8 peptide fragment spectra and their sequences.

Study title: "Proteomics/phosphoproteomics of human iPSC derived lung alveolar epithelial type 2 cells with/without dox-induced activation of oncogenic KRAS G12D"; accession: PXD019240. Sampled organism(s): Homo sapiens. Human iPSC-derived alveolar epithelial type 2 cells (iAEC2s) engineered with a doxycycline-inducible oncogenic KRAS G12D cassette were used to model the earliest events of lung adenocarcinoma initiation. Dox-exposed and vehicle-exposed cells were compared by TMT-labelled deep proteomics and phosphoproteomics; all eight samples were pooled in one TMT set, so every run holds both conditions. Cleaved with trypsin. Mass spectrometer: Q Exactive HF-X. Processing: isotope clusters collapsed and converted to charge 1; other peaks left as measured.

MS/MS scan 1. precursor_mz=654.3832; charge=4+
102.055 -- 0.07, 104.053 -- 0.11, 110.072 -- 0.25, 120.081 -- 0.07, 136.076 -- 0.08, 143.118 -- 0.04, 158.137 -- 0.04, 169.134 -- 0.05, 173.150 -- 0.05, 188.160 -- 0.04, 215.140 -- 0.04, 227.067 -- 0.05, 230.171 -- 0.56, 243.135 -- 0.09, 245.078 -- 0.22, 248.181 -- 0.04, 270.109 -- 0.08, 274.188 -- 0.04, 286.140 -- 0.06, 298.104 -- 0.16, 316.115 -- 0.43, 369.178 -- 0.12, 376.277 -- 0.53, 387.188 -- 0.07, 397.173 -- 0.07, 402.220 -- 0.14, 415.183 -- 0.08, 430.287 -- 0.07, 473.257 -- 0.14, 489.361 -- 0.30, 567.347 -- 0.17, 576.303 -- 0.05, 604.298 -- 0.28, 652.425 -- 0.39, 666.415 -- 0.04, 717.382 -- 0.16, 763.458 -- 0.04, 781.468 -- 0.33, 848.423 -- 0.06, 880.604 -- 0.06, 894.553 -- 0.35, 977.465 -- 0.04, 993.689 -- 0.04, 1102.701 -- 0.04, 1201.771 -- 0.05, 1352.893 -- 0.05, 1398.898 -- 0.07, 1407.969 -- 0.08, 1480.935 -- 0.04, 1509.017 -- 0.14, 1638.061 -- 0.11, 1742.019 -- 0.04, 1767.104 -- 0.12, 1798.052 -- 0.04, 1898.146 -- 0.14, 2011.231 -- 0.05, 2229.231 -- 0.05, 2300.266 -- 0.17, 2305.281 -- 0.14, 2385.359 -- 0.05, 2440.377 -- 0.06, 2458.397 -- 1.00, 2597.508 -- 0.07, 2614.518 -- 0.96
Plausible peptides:
#1 (+229.16)-GDAMIMEETGK(+229.16)IFK(+229.16)K(+229.16) (high, 99%)
Cleavages seen: 11 of 14
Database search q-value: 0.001
Observed mass: 2613.504 Da
Residues whose order the peaks leave open: G1-D2, G10-K11, F13-K14
Fragment assignments:
parent: 2614.518
tag ion: 230.171
y1: 376.277
b4: 604.298
b5: 717.382
y7: 1509.017
b2: 402.220
b3: 473.257
y10: 1898.146
y9: 1767.104
y8: 1638.061
immonium M: 104.053
y6: 1407.969
immonium F: 120.081
immonium E: 102.055
y3: 880.604
b6: 848.423
y11: 2011.231
a4: 576.303
y4: 993.689
b7: 977.465

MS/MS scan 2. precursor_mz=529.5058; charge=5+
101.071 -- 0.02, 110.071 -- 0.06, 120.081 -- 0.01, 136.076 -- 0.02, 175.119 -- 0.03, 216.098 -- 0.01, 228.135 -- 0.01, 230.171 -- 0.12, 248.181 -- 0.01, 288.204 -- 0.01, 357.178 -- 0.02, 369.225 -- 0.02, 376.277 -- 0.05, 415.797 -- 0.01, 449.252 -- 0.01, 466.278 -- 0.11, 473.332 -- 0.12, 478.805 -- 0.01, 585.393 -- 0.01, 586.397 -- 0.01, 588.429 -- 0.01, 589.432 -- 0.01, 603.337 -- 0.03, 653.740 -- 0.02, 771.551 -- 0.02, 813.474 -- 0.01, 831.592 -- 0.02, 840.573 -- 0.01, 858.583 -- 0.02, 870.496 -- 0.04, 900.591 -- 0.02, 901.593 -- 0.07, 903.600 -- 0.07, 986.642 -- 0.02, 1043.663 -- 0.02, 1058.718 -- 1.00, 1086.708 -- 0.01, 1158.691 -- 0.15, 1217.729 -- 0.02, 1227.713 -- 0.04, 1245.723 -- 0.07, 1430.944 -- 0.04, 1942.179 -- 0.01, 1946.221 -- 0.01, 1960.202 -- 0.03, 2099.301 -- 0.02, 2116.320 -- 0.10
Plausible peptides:
#1 (+229.16)-K(+229.16)LASQGDSISSQLGPIHPPPR (high, 99%)
Cleavages seen: 12 of 20
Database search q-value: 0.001
Observed mass: 2642.493 Da
Residues whose order the peaks leave open: K1-A3, I9-L13, P15-I16
Fragment assignments:
b7: 1158.691
tag ion: 230.171
y4: 466.278
b8: 1245.723
immonium H: 110.071
y8: 870.496
b8-H2O: 1227.713
y1: 175.119
y5: 603.337
b4: 858.583
immonium Q: 101.071
b5: 986.642
b6: 1043.663
a8: 1217.729
b3: 771.551
y3: 369.225
y7: 813.474
y4-NH3: 449.252
b4-H2O: 840.573

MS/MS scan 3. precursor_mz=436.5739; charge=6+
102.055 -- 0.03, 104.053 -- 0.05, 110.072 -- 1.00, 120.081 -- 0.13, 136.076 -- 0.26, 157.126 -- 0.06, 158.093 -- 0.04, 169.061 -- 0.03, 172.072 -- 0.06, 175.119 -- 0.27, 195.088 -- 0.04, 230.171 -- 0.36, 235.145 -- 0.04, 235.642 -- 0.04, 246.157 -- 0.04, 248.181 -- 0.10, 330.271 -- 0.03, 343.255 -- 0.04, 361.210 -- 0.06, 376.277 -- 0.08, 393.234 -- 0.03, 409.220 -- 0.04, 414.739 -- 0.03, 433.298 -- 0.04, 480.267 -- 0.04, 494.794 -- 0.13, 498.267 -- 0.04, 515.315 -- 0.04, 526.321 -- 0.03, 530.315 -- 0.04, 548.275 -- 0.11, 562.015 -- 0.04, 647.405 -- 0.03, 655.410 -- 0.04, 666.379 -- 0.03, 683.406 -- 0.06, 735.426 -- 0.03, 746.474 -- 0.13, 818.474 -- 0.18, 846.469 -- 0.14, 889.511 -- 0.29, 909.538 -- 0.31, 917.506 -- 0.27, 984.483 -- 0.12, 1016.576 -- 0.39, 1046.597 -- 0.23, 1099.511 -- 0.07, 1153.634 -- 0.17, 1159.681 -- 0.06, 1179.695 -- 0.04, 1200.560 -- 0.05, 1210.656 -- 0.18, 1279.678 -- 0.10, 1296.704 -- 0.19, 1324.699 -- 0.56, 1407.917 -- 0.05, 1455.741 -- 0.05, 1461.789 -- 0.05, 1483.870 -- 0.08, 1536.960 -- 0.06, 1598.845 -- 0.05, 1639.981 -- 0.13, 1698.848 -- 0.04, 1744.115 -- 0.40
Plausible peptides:
#1 (+229.16)-ERPAYAVHGNMLHYVK(+229.16)DR (high, 98%)
Cleavages seen: 14 of 17
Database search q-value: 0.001
Observed mass: 2613.400 Da
Residues whose order the peaks leave open: E1-R2, P3-A4, K16-D17
Fragment assignments:
immonium H: 110.072
b10: 1324.699
b7: 1016.576
tag ion: 230.171
y5: 909.538
a6: 889.511
y1: 175.119
b6: 917.506
immonium Y: 136.076
y6: 1046.597
a10: 1296.704
b9: 1210.656
a5: 818.474
b8: 1153.634
b5: 846.469
y4: 746.474
y7: 1159.681
b4: 683.406
int GN: 172.072
y10: 1461.789
b11: 1455.741
immonium M: 104.053
y11: 1598.845
y1-NH3: 158.093
int HG: 195.088
b2: 515.315
a4: 655.410
int YVK(+229.16)D: 735.426
y3: 647.405
b4-NH3: 666.379
immonium E: 102.055

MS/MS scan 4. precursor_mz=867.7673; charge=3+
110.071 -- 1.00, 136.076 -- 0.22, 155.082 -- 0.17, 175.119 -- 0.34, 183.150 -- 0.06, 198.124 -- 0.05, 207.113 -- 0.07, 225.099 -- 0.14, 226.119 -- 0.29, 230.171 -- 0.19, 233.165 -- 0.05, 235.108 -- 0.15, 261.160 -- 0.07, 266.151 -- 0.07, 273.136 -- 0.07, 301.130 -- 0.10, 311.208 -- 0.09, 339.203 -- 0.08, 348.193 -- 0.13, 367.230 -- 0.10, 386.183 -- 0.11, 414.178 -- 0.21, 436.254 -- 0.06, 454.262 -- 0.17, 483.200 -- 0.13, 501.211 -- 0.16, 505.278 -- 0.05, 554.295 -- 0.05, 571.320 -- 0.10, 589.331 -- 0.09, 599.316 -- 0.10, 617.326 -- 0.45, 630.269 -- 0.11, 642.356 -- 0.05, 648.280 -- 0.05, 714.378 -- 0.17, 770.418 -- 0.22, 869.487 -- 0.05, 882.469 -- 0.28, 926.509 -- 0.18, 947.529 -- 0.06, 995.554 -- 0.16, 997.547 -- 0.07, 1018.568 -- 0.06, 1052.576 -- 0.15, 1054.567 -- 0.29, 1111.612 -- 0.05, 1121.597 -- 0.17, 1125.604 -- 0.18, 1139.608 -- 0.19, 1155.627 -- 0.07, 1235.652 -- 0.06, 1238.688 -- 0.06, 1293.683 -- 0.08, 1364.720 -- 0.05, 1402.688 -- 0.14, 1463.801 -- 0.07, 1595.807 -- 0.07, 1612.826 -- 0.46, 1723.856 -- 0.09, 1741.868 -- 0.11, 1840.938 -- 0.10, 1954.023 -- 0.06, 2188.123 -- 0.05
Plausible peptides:
#1 (+42.01)-AYHSFLVEPISC(+57.02)HAWNK(+229.16)DR (high, 99%)
Cleavages seen: 11 of 18
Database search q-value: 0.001
Observed mass: 2600.280 Da
Residues whose order the peaks leave open: A1-H3, P9-I10, S11-C12, W15-D18
Fragment assignments:
immonium H: 110.071
y11: 1612.826
y1: 175.119
immonium Y: 136.076
b3: 414.178
tag ion: 230.171
b4: 501.211
y9: 1402.688
int SFL: 348.193
b4-H2O: 483.200
y12: 1741.868
a3: 386.183
b5-H2O: 630.269
y13: 1840.938
y12-H2O: 1723.856
y11-NH3: 1595.807
y7: 1155.627
y5: 947.529
y6: 1018.568
y14: 1954.023
y16: 2188.123
b5: 648.280

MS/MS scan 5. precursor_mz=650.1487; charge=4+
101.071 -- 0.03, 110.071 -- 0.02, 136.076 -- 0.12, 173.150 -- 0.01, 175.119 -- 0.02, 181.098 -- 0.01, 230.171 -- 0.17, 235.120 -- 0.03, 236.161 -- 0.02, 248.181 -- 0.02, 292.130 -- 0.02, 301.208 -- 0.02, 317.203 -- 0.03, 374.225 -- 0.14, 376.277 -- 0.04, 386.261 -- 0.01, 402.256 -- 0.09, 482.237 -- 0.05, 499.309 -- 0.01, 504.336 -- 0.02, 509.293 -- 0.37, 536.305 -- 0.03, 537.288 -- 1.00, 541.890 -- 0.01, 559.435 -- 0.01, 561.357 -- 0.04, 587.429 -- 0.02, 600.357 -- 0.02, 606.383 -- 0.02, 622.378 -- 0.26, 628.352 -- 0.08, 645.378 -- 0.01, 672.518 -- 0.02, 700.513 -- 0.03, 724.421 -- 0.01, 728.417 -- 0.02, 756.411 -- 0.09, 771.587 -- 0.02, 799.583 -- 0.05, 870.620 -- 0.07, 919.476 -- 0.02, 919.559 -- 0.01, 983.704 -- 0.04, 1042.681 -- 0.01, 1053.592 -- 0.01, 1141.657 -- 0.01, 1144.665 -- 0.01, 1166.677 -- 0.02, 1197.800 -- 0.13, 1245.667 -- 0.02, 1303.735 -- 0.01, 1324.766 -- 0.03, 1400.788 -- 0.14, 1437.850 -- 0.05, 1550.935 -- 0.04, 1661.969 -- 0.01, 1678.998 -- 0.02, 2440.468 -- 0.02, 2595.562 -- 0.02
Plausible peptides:
#1 (+229.16)-K(+229.16)LVAIVDPHIK(+229.16)VDSGYR (high, 99%)
Cleavages seen: 12 of 16
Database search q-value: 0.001
Observed mass: 2596.566 Da
Residues whose order the peaks leave open: K11-D13, S14-Y16
Fragment assignments:
tag ion: 230.171
y10: 1400.788
b7: 1197.800
immonium Y: 136.076
b4: 870.620
y4: 482.237
b3: 799.583
b5: 983.704
b2: 700.513
y1: 175.119
a2: 672.518
y8: 1166.677
b1: 587.429
immonium H: 110.071
a3: 771.587
y9: 1303.735
int PHIK(+229.16)VD: 919.559
y7: 1053.592
a1: 559.435
b6^2+: 541.890

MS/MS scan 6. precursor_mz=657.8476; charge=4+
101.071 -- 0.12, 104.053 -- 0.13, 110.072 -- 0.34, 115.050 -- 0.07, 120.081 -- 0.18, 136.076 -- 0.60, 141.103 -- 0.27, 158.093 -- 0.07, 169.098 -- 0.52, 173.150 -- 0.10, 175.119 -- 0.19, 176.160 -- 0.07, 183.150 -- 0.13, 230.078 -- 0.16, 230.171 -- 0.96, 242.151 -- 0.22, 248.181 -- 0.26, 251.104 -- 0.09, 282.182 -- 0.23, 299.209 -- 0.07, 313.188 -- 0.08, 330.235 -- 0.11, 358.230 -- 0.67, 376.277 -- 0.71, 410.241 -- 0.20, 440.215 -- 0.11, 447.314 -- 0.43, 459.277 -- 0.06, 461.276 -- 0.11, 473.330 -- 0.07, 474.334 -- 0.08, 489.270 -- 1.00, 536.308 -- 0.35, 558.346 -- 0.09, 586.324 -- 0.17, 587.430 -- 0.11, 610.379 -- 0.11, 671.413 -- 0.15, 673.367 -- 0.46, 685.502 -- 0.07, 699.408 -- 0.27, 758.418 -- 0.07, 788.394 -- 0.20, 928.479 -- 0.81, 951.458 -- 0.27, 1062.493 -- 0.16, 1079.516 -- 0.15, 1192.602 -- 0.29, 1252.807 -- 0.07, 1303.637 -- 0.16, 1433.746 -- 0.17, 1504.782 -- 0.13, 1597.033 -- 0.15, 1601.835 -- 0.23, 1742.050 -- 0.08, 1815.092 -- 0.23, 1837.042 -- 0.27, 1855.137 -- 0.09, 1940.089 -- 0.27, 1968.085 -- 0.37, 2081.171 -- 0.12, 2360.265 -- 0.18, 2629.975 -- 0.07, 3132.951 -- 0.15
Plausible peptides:
#1 (+229.16)-QMPIGGDVPALQLQYDHC(+57.02)K(+229.16) (high, 99%)
Cleavages seen: 15 of 18
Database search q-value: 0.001
Observed mass: 2627.361 Da
Residues whose order the peaks leave open: G5-D7, L11-Q12
Fragment assignments:
b2: 489.270
tag ion: 230.171
b7: 928.479
y1: 376.277
b1: 358.230
immonium Y: 136.076
int PA: 169.098
y3: 673.367
y2: 536.308
immonium H: 110.072
y7: 1192.602
y5: 951.458
b4: 699.408
int PA-CO: 141.103
int PAL: 282.182
y11: 1601.835
int LQ: 242.151
int PALQ: 410.241
y4: 788.394
b3: 586.324
y9: 1433.746
int GGD: 230.078
y8-NH3: 1303.637
y6-NH3: 1062.493
a4: 671.413
y6: 1079.516
immonium M: 104.053
y10: 1504.782
immonium Q: 101.071
int PIGGD: 440.215
a2: 461.276
a1: 330.235
int ALQ: 313.188
int GG: 115.050

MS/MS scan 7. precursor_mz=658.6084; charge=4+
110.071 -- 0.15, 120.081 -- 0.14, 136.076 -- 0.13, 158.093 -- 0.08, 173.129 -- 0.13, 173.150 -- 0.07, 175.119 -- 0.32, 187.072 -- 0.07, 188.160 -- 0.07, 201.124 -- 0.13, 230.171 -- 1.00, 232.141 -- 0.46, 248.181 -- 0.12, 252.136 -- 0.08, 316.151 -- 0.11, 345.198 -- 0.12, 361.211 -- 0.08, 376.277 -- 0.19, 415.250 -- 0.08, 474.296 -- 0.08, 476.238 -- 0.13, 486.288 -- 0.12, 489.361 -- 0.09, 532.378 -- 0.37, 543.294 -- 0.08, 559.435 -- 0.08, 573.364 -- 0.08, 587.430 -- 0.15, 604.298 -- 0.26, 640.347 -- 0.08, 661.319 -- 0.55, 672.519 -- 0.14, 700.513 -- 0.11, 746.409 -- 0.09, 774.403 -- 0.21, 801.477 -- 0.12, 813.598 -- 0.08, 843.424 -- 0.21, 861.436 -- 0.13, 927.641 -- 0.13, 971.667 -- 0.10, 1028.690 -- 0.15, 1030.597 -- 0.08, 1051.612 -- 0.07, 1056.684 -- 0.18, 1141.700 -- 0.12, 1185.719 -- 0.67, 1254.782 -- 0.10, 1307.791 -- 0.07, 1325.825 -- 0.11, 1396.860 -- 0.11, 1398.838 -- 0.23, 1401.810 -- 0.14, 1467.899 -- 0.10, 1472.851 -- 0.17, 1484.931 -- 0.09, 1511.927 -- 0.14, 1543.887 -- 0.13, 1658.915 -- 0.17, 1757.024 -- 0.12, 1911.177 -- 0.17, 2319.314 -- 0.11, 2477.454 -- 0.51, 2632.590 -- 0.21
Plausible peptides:
#1 (+229.16)-DMQGLSLDAASQPSK(+229.16)GGLLER (fairly high, 90%)
Cleavages seen: 8 of 20
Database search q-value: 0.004
Observed mass: 2630.404 Da
Residues whose order the peaks leave open: L7-Q12, P13-E20
Fragment assignments:
tag ion: 230.171
y9: 1185.719
b4: 661.319
y1: 175.119
b3: 604.298
b6-H2O: 843.424
b5: 774.403
b2: 476.238
b6: 861.436
b1: 345.198
int SLD: 316.151
a5: 746.409
y1-NH3: 158.093

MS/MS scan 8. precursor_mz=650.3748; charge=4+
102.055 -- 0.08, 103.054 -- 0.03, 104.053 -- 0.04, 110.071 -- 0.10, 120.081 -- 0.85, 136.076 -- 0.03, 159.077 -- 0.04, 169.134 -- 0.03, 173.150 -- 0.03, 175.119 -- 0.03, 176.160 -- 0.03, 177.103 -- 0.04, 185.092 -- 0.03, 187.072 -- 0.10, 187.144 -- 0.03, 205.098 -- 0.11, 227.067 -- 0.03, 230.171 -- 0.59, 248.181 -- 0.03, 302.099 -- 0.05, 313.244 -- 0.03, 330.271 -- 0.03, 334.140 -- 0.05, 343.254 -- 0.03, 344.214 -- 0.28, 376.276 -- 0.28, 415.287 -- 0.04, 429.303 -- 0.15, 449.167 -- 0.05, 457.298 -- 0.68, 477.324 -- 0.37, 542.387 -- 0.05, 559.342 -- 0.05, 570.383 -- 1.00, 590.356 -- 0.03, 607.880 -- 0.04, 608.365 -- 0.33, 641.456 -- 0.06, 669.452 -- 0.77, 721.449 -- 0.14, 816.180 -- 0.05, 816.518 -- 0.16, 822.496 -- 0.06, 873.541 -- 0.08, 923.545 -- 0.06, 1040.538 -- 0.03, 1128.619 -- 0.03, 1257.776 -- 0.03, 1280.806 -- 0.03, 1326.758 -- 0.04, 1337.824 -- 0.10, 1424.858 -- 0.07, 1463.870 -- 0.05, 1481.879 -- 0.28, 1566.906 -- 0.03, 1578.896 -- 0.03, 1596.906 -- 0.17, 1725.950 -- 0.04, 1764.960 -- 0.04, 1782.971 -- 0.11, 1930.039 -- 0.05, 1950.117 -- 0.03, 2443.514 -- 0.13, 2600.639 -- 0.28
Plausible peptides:
#1 (+229.16)-NILVFGEDGSGK(+229.16)TTLMTK(+229.16) (high, 99%)
Cleavages seen: 17 of 17
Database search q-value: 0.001
Observed mass: 2597.470 Da
Residues whose order the peaks leave open: none
Fragment assignments:
b3: 570.383
immonium F: 120.081
b4: 669.452
b2: 457.298
tag ion: 230.171
y2: 477.324
y3: 608.365
y1: 376.276
b1: 344.214
y10: 1481.879
y11: 1596.906
b5: 816.518
a2: 429.303
y4: 721.449
y13: 1782.971
int FG: 205.098
int GE: 187.072
y8: 1337.824
b6: 873.541
immonium E: 102.055
y9: 1424.858
y6: 923.545
a4: 641.456
y5: 822.496
int FGED: 449.167
int FGE: 334.140
a3: 542.387
int GED: 302.099
y10-H2O: 1463.870
int GSGK(+229.16): 559.342
y14: 1930.039
y13-H2O: 1764.960
int FG-CO: 177.103
y12: 1725.950
int GK(+229.16): 415.287
int GE-CO: 159.077
immonium M: 104.053
y7: 1280.806
y11-H2O: 1578.896
y3-H2O: 590.356